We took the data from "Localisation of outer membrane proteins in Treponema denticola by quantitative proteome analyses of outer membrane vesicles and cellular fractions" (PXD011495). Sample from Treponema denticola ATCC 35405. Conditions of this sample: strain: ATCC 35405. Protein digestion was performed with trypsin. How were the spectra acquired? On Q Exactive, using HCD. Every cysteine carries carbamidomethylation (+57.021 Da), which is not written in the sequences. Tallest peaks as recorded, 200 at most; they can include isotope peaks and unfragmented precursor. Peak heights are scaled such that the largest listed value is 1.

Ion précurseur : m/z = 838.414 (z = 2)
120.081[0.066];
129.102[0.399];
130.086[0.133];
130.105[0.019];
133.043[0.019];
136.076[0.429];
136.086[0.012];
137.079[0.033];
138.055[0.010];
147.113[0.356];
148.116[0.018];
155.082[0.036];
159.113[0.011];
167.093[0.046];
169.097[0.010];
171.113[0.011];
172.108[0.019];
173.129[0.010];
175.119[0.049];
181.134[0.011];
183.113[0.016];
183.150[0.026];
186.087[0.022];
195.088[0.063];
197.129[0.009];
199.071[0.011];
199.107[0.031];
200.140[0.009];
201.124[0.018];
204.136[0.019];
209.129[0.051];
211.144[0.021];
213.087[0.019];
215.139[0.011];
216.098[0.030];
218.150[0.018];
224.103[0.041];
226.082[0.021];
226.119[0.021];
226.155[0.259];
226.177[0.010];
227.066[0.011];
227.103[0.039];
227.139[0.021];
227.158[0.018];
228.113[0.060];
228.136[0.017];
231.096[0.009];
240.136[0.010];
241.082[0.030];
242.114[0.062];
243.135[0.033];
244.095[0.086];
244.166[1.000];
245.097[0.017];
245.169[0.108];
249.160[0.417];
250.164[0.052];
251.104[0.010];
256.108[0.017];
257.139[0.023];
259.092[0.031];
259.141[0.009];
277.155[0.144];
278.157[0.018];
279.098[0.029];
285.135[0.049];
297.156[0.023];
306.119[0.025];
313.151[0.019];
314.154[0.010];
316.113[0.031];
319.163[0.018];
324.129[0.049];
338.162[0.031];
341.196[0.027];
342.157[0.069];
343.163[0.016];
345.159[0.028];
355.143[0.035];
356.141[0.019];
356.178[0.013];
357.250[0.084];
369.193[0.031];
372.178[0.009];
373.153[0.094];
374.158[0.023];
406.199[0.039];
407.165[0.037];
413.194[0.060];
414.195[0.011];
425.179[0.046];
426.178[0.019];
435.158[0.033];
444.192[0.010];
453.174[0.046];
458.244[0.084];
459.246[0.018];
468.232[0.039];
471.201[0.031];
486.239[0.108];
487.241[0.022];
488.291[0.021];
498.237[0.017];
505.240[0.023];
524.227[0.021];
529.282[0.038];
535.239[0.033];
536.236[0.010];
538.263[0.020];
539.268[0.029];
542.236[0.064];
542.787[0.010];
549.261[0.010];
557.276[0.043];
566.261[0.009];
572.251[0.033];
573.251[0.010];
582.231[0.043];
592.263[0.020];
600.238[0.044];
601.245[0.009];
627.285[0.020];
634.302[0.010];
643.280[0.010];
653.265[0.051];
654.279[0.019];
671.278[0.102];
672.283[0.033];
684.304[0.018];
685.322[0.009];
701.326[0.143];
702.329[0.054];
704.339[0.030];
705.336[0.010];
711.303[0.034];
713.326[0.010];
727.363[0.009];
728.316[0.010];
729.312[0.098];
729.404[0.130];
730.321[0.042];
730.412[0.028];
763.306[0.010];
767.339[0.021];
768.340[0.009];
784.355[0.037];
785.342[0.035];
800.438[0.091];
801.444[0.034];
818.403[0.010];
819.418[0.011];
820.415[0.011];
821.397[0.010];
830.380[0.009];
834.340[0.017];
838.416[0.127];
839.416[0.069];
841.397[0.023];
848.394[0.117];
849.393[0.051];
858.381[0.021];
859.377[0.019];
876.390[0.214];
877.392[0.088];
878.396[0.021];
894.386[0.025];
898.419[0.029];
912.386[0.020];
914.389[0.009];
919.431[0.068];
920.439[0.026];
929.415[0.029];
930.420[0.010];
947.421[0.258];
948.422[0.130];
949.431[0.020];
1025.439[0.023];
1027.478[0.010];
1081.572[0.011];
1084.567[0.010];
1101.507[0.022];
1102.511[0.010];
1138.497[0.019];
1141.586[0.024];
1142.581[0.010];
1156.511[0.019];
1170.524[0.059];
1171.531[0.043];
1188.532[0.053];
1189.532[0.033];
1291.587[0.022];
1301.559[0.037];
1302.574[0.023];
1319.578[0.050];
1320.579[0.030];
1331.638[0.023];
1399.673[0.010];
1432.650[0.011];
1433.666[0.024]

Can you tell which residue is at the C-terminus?
Residue: lysine (K).

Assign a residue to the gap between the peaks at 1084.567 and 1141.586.
The spacing comes out at 57.019. That corresponds to glycine (G), residue mass 57.021.

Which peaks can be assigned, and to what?
147.113 [y1], 244.166 [y2], 357.250 [y3], 488.291 [y4], 729.404 [y7], 800.438 [y8], 1084.567 [y10], 542.787 [y10²⁺], 1141.586 [y11], 1399.673 [y13], 277.155 [b2], 406.199 [b3], 535.239 [b4], 592.263 [b5], 876.390 [b7], 947.421 [b8], 1101.507 [b10], 1188.532 [b11], 1319.578 [b12], 1432.650 [b13], 129.102 [y1-H2O], 130.086 [y1-NH3], 226.155 [y2-H2O], 227.139 [y2-NH3], 259.141 [b2-H2O], 711.303 [b6-H2O], 858.381 [b7-H2O], 929.415 [b8-H2O], 1170.524 [b11-H2O], 1301.559 [b12-H2O], 249.160 [a2], 848.394 [a7], 919.431 [a8], 1291.587 [a12], 838.416 [precursor²⁺], 155.082 [int PG], 167.093 [int GH-CO], 169.097 [int AP], 183.150 [int LP-CO], 195.088 [int GH], 211.144 [int LP], 215.139 [int IE-CO], 224.103 [int PGS-H2O], 226.119 [int APG], 231.096 [int EE-CO], 241.082 [int EE-H2O], 242.114 [int PGS], 243.135 [int IE], 257.139 [int HF-CO], 259.092 [int EE], 285.135 [int HF], 306.119 [int EGH-H2O], 313.151 [int APGS], 316.113 [int EEG], 324.129 [int EGH], 342.157 [int GHF], 372.178 [int IEE], 373.153 [int PGSM], 413.194 [int GHFA], 453.174 [int EEGH], 471.201 [int EGHF], 486.239 [int PGSML], 120.081 [F immonium], 136.076 [Y immonium], 130.105 [y1-H2O+i], 137.079 [Y immonium+i], 148.116 [y1+i], 245.169 [y2+i], 250.164 [a2+i], 278.157 [b2+i], 343.163 [int GHF+i], 374.158 [int PGSM+i], 414.195 [int GHFA+i], 487.241 [int PGSML+i], 730.412 [y7+i], 801.444 [y8+i], 849.393 [a7+i], 859.377 [b7-H2O+i], 877.392 [b7+i], 878.396 [b7+2i], 920.439 [a8+i], 930.420 [b8-H2O+i], 948.422 [b8+i], 949.431 [b8+2i], 1102.511 [b10+i], 1142.581 [y11+i], 1171.531 [b11-H2O+i], 1189.532 [b11+i], 1320.579 [b12+i]

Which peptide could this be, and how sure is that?
YIEEGHFAPGSMLPK
Probability correct: 99%